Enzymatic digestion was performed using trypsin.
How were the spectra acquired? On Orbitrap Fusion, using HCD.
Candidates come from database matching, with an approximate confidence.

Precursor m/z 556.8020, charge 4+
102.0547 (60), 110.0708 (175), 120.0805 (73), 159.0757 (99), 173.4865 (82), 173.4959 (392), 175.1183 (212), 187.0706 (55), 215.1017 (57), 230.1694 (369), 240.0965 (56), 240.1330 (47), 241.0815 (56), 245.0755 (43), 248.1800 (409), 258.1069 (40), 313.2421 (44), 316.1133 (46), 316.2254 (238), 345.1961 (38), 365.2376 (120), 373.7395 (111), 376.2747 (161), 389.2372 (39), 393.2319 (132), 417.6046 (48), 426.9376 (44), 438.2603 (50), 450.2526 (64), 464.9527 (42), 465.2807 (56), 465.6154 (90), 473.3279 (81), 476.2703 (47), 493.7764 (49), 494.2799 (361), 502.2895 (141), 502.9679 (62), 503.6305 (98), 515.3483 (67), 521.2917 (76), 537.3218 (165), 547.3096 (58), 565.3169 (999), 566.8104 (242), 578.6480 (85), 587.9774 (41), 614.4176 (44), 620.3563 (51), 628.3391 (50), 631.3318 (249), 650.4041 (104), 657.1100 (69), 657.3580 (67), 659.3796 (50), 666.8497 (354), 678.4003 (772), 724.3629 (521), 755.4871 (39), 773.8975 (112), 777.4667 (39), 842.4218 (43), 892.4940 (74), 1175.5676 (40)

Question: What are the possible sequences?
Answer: (tmt)-YTALVDAEEQEDVK(tmt)R (prob. 99%)

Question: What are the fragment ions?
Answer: 175.1183 -> y1 +R | 316.2254 -> y3 2+ +VK(tmt) | 373.7395 -> y4 2+ +D | 438.2603 -> y5 2+ +E | 502.2895 -> y6 2+ +Q | 566.8104 -> y7 2+ +E | 631.3318 -> y8 2+ +E | 666.8497 -> y9 2+ +A | 724.3629 -> y10 2+ +D | 773.8975 -> y11 2+ +V | 393.2319 -> b1 +(tmt)-Y | 494.2799 -> b2 +T | 565.3169 -> b3 +A | 678.4003 -> b4 +L | 777.4667 -> b5 +V | 892.4940 -> b6 +D | 515.3483 -> y2-NH3 | 614.4176 -> y3-NH3 | 493.7764 -> y6-NH3 2+ | 476.2703 -> b2-H2O | 547.3096 -> b3-H2O | 365.2376 -> a1 | 537.3218 -> a3 | 650.4041 -> a4 | 159.0757 -> int. DA-CO | 187.0706 -> int. DA | 215.1017 -> int. VD | 240.0965 -> int. EQ-H2O | 245.0755 -> int. ED | 258.1069 -> int. EQ | 316.1133 -> int. DAE | 102.0547 -> imm(E) | 230.1694 -> whole tag